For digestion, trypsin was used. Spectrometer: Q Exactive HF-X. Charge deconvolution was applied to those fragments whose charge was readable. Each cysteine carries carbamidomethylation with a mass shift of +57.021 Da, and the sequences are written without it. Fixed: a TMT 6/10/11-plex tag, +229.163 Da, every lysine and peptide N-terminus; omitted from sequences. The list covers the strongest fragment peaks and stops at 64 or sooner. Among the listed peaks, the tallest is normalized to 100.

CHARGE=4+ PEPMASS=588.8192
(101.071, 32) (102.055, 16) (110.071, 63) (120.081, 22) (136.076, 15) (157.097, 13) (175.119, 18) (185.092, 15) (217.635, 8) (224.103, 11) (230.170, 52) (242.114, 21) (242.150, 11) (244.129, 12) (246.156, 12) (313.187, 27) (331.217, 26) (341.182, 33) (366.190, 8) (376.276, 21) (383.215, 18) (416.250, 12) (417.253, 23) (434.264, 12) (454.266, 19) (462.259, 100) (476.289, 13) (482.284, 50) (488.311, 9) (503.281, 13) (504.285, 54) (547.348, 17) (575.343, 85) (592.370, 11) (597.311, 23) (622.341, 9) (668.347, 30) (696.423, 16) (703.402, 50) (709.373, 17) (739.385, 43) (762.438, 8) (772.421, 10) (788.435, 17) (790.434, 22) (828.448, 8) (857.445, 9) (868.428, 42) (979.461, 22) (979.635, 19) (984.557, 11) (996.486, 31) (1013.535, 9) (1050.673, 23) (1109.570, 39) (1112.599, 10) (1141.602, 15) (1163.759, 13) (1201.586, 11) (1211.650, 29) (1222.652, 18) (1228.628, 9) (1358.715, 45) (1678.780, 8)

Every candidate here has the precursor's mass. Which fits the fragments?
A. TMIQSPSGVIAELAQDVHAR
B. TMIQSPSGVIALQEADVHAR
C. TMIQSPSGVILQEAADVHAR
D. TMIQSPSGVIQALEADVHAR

Candidate C. Matched b and y ions stand at 12 for A, 13 for B, 16 for C and 13 for D.

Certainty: secure, 99%
Fragment matches:
y(1): 175.119
y(2): 246.156
y(3): 383.215
y(4): 482.284
y(5): 597.311
y(6): 668.347
y(7): 739.385
y(8): 868.428
y(9): 996.486
y(10): 1109.570
y(11): 1222.652
b(1): 331.217
b(2): 462.259
b(3): 575.343
b(4): 703.402
b(5): 790.434
y(3)-NH3: 366.190
y(9)-NH3: 979.461
b(5)-H2O: 772.421
b(8)-H2O: 1013.535
b(9)-H2O: 1112.599
a(2): 434.264
a(3): 547.348
a(5): 762.438
internal-GV: 157.097
internal-SP: 185.092
internal-PSG-H2O: 224.103
internal-PSG: 242.114
internal-IQ: 242.150
internal-SGV: 244.129
internal-PSGV: 341.182
internal-PSGVI: 454.266
Q immonium: 101.071
E immonium: 102.055
H immonium: 110.071
cleaved tag: 230.170